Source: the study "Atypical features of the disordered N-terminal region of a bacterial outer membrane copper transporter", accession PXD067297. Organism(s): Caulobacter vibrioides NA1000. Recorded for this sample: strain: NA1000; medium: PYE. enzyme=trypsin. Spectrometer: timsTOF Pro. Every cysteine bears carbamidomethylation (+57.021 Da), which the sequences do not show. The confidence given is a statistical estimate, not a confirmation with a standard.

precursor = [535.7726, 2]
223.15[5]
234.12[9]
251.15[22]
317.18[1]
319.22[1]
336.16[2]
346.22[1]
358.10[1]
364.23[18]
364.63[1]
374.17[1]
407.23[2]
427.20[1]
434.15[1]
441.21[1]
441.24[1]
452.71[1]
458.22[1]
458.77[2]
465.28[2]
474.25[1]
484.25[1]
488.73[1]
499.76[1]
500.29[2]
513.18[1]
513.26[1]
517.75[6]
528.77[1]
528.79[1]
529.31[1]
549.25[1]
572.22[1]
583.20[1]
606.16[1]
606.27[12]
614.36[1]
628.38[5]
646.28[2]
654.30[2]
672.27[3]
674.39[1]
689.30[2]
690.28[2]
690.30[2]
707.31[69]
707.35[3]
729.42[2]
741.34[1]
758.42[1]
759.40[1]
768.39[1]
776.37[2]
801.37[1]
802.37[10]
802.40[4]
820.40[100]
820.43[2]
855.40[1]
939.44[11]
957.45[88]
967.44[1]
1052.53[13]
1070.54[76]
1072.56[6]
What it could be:
1. IHLTGNMER (confidence 0.99)
Modifications: none | Molecular formula: C44H75N15O14S | Mass error: -3.0 ppm | Matched intensity: 78% | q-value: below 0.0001 | Protein: Multicopper oxidase PcoA (CCNA_01015, A0A0H3C598) | Position in protein: 444-452 | Species: Caulobacter vibrioides | Termini: one end was not made by the enzyme | Order not shown by the fragments: N6-R9
Peak annotations: 549.25 y4 | 606.27 y5 | 707.31 y6 | 820.40 y7 | 957.45 y8 | 251.15 b2 | 364.23 b3 | 465.28 b4 | 689.30 y6-H2O | 939.44 y8-H2O | 346.22 b3-H2O | 223.15 a2 | 1070.54 p